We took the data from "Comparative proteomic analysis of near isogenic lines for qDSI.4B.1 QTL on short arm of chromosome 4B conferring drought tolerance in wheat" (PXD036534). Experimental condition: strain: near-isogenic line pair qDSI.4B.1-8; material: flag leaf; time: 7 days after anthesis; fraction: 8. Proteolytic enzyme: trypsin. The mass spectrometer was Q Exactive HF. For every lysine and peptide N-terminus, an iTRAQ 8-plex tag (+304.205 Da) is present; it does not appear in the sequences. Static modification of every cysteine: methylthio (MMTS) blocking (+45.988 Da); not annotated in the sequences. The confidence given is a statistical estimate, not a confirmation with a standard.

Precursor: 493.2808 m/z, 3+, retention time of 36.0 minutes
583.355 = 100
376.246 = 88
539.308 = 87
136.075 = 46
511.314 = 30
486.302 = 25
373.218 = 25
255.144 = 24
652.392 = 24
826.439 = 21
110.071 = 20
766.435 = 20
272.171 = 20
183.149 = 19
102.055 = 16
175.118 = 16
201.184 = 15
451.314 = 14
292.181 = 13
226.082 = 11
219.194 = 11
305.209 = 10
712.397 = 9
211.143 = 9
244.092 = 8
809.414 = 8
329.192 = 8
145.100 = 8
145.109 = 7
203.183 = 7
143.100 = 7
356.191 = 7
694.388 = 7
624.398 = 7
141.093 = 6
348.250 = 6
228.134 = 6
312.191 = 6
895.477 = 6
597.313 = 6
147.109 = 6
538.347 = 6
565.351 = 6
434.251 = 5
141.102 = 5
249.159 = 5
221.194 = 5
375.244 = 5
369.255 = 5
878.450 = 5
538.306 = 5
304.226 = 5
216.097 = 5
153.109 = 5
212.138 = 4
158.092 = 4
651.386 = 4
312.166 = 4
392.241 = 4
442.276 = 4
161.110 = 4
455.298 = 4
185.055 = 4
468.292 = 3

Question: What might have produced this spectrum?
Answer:
* AYINEPITPR: 0.99

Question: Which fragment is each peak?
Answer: 175.118 y1, 272.171 y2, 373.218 y3, 486.302 y4, 583.355 y5, 292.181 y5(2+), 712.397 y6, 826.439 y7, 376.246 b1, 539.308 b2, 652.392 b3, 766.435 b4, 895.477 b5, 158.092 y1-NH3, 255.144 y2-NH3, 356.191 y3-NH3, 468.292 y4-H2O, 694.388 y6-H2O, 809.414 y7-NH3, 878.450 b5-NH3, 348.250 a1, 511.314 a2, 624.398 a3, 183.149 int PI-CO, 211.143 int PI, 216.097 int NE-CO, 226.082 int NE-H2O, 228.134 int IN, 244.092 int NE, 312.191 int PIT, 102.055 E immonium, 136.075 Y immonium, 305.209 tag ion

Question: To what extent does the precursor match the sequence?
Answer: Using the theoretical m/z of 493.2821, one obtains an error of -2.5 ppm.

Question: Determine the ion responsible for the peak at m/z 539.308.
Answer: Assignment for m/z 539.308: b2, i.e. the first 2 residues (AY), charge 1+.

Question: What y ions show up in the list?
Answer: y1, y2, y3, y4, y5, y6 and y7.